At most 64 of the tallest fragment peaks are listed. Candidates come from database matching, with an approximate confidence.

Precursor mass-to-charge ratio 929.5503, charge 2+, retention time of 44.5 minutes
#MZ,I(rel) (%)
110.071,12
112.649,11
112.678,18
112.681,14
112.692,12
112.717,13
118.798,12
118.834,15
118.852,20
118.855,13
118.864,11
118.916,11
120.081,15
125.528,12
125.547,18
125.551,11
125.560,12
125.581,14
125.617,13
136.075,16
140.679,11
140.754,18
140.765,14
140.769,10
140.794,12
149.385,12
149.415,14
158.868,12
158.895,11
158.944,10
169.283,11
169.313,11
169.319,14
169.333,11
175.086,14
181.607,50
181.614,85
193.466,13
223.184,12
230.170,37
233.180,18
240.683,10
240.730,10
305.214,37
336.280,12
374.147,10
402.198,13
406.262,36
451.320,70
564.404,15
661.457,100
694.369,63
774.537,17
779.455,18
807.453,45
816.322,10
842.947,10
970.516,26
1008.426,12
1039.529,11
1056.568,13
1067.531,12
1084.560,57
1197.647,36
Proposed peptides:
* [+304.2071]-TSSNLYNLPLK[+304.2071] (confident)
Modifications: a TMTpro tag on the N-terminus and a TMTpro tag on K11
Chemical formula: C72[13C]14H142N16[15N]4O24
Theoretical neutral mass: 1857.0857 Da
Mass error: +0.2 ppm
Source protein: Zinc finger protein 292 (ZNF292, O60281)
Residues: 1056-1066
Organism: Homo sapiens
Order not shown by the fragments: S2-N4
Peaks accounted for:
451.320 → y1
564.404 → y2
661.457 → y3
774.537 → y4
406.262 → b1
694.369 → b4
807.453 → b5
970.516 → b6
1084.560 → b7
1197.647 → b8
1067.531 → b7-NH3
779.455 → a5
1056.568 → a7
402.198 → internal-SSNL
136.075 → imm(Y)
305.214 → cleaved tag

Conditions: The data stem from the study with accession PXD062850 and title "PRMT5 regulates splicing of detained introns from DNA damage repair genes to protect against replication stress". This sample is of Homo sapiens origin. The sample: material: Merkel cell carcinoma cells. Digested with trypsin. The peptide ions were fragmented by HCD; the mass spectrometer was Orbitrap Eclipse.